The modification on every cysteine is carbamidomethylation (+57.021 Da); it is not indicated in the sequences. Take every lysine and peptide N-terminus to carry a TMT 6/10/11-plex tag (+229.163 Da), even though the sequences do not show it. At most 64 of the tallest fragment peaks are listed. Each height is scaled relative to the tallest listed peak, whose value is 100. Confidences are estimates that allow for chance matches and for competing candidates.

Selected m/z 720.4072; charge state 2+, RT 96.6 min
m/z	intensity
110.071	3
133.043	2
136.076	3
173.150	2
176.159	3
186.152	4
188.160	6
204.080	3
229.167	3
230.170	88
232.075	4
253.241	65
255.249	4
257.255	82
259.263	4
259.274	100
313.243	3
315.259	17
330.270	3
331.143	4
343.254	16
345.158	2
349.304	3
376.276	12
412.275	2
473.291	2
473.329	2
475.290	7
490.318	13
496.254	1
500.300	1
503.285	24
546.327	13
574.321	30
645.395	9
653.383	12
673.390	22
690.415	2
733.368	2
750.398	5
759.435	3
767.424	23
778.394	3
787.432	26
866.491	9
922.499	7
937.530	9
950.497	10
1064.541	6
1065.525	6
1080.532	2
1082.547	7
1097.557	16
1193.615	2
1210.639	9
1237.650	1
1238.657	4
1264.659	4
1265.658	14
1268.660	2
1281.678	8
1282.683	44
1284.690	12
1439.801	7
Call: LCAVNYNK (prob. 0.99)
Chemical formula: C58[13C]8H108N14[15N]2O17S; Theoretical neutral mass: 1438.8008 Da; Matched intensity: 49%; Bonds covered: 7 of 7; Protein: Phenylalanyl-tRNA synthetase beta chain (MGAL_10B012203, A0A8B6DZJ3); Protein positions: 217-224; Organism: Mytilus galloprovincialis; Precursor neutral mass: 1438.800 Da; Order not fixed by the main ion series: none
Explained peaks:
110.071	3	none
133.043	2	immonium C(cam)
136.076	3	immonium Y
173.150	2	none
176.159	3	none
186.152	4	none
188.160	6	none
204.080	3	none
229.167	3	none
230.170	88	intact tag
232.075	4	none
253.241	65	none
255.249	4	none
257.255	82	none
259.263	4	none
259.274	100	none
313.243	3	none
315.259	17	a1
330.270	3	none
331.143	4	int. CAV
343.254	16	b1
345.158	2	none
349.304	3	none
376.276	12	y1
412.275	2	none
473.291	2	y2-NH3
473.329	2	none
475.290	7	a2
490.318	13	y2
496.254	1	none
500.300	1	none
503.285	24	b2
546.327	13	a3
574.321	30	b3
645.395	9	a4
653.383	12	y3
673.390	22	b4
690.415	2	none
733.368	2	none
750.398	5	y4-NH3
759.435	3	a5
767.424	23	y4
778.394	3	none
787.432	26	b5
866.491	9	y5
922.499	7	a6
937.530	9	y6
950.497	10	b6
1064.541	6	b7
1065.525	6	none
1080.532	2	y7-NH3
1082.547	7	none
1097.557	16	y7
1193.615	2	none
1210.639	9	none
1237.650	1	none
1238.657	4	none
1264.659	4	none
1265.658	14	none
1268.660	2	none
1281.678	8	none
1282.683	44	none
1284.690	12	none
1439.801	7	p

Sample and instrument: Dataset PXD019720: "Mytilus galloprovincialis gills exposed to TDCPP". Species: Mytilus galloprovincialis. Sample conditions: run type: fraction series; material: gills; mixed conditions: control, solvent control (acetone) and TDCPP 10 µg/L at 7 and 28 days; extract: high pH reversed-phase peptide fraction; fraction: fraction 7. The digest was prepared with trypsin. Instrument used: LTQ Orbitrap Elite.